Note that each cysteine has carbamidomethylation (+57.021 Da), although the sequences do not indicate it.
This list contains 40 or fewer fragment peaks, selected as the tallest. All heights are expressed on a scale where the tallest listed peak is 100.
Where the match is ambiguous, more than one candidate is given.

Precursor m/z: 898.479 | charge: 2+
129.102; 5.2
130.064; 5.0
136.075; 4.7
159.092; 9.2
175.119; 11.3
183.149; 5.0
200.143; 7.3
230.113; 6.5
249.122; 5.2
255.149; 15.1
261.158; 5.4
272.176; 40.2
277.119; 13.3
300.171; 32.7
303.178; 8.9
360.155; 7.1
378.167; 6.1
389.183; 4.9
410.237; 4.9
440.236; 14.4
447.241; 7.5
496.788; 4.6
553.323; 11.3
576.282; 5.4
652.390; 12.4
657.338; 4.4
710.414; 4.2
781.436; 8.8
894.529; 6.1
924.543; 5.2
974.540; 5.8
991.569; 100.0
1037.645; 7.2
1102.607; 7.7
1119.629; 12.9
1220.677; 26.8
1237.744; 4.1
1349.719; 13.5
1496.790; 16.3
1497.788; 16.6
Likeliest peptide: WLFETQPLEVIHQR
P(correct): 0.99
Molecular formula: C84H126N22O22 | Calculated monoisotopic mass: 1794.9417 Da | Intensity explained: 82% | Bond coverage: 11 of 13 | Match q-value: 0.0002 | Precursor neutral mass: 1794.943 Da
Fragment matches: 175.12 -> y1, 303.18 -> y2, 440.24 -> y3, 553.32 -> y4, 652.39 -> y5, 781.44 -> y6, 991.57 -> y8, 1119.63 -> y9, 1220.68 -> y10, 1349.72 -> y11, 1496.79 -> y12, 300.17 -> b2, 447.24 -> b3, 576.28 -> b4, 974.54 -> y8-NH3, 1102.61 -> y9-NH3, 272.18 -> a2, 230.11 -> int TQ, 249.12 -> int FE-CO, 261.16 -> int LF, 277.12 -> int FE, 360.16 -> int FET-H2O, 378.17 -> int FET, 159.09 -> imm W, 1497.79 -> y12 13C

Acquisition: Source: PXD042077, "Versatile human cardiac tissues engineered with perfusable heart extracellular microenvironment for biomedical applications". Source organism: Sus scrofa domesticus. Sample conditions: material: decellularized heart extracellular matrix hydrogel. Proteins were digested with trypsin. Instrument: Q Exactive HF; fragmentation: HCD.